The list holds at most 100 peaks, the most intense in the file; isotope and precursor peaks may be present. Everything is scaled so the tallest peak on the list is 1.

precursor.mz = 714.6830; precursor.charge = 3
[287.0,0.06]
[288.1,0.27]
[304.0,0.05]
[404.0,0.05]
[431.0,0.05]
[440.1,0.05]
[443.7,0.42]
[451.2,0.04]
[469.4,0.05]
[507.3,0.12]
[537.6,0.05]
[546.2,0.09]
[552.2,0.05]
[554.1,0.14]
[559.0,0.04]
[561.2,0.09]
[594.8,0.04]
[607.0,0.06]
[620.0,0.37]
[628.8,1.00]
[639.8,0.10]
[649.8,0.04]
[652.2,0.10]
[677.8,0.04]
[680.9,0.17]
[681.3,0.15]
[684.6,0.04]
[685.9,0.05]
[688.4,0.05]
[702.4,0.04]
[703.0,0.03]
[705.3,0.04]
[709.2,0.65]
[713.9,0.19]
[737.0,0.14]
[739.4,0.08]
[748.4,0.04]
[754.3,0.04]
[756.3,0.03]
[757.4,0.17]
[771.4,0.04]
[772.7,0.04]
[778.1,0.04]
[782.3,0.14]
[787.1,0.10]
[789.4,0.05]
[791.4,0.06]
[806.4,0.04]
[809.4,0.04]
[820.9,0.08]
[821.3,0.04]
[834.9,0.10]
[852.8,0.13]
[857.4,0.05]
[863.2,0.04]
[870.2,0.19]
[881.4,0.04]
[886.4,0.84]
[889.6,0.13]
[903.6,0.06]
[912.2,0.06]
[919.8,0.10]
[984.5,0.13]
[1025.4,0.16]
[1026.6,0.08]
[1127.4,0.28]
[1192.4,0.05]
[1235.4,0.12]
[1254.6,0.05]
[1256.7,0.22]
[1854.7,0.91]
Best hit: FRPSFFPFTEPSAEVDIR, near certain
PTMs: none
Molecular formula: C101H144N24O28
Precursor error: -14.5 ppm
Bond coverage: 13 of 17
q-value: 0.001
Protein: Phenylalanine--tRNA ligase alpha subunit (pheS, K0ND14)
Position in protein: 241-258
Measured neutral mass: 2141.027 Da
Residues whose order the peaks leave open: F1-R2, P3-F6
Fragment annotation: b2-NH3 at 287.0, y2 at 288.1, b2 at 304.0, b7^2 at 440.1, y8^2 at 443.7, y10^2 at 559.0, b10-H2O^2 at 620.0, b10^2 at 628.8, y12^2 at 680.9, y6 at 702.4, b13^2 at 756.3, y7-H2O at 771.4, b6 at 782.3, y7 at 789.4, b14^2 at 820.9, b15^2 at 870.2, y8 at 886.4, y16^2 at 919.8, b17^2 at 984.5, b9 at 1127.4, b10 at 1256.7, b16 at 1854.7

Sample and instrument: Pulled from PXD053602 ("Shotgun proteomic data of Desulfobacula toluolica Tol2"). The sample was obtained from Desulfobacula toluolica Tol2. Experimental condition: strain: Tol2; material: cells. Cleaved with trypsin. The mass spectrometer used for acquisition was Bruker Daltonics amaZon series. Fragment m/z values are accurate only to about 0.5.